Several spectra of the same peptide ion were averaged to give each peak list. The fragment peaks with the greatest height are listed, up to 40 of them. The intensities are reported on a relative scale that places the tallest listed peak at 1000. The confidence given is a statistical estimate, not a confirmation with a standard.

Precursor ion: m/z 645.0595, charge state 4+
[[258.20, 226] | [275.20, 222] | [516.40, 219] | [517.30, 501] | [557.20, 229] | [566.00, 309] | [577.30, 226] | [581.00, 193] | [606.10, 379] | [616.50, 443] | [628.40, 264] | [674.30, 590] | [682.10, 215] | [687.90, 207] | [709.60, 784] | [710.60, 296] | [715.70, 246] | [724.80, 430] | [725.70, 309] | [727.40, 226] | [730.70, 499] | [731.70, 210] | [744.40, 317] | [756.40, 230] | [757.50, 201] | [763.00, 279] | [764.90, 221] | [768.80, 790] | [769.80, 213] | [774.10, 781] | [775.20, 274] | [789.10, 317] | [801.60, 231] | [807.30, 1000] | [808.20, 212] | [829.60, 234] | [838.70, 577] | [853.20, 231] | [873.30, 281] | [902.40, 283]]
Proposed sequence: GTDDKEQKEEASEEKEQVLEQK
Conf.: almost certain
Other possibilities: none
Theoretical neutral mass: 2576.2089 Da
Matched intensity: 73%
Protein match: Microtubule-associated protein 1A (Map1a, P34926)
Species: Rattus norvegicus
Ions assigned:
[[258.20, 226] y2-NH3 | [275.20, 222] y2 | [516.40, 219] b9 2+ or y13 3+ | [517.30, 501] y4 | [557.20, 229] ? | [566.00, 309] y9 2+ | [577.30, 226] ? | [581.00, 193] b10 2+ | [606.10, 379] ? | [616.50, 443] b11 2+ or y5 | [628.40, 264] ? | [674.30, 590] y11 2+ | [682.10, 215] ? | [687.90, 207] y17 3+ or b18 3+ | [709.60, 784] y12 2+ | [710.60, 296] ? | [715.70, 246] ? | [724.80, 430] b13 2+ | [725.70, 309] ? | [727.40, 226] y6-NH3 | [730.70, 499] y18 3+ | [731.70, 210] ? | [744.40, 317] y6 | [756.40, 230] b7-H2O | [757.50, 201] ? | [763.00, 279] ? | [764.90, 221] y13-H2O 2+ | [768.80, 790] y19 3+ or b20 3+ | [769.80, 213] ? | [774.10, 781] y13 2+ | [775.20, 274] ? | [789.10, 317] b14 2+ | [801.60, 231] ? | [807.30, 1000] y20 3+ | [808.20, 212] ? | [829.60, 234] y14-H2O 2+ | [838.70, 577] y14 2+ | [853.20, 231] b15 2+ | [873.30, 281] y7 | [902.40, 283] b8 or y15 2+]

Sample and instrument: Species of origin: Rattus norvegicus. Precursor fragmentation: CID. Fragment m/z values are accurate only to about 0.5.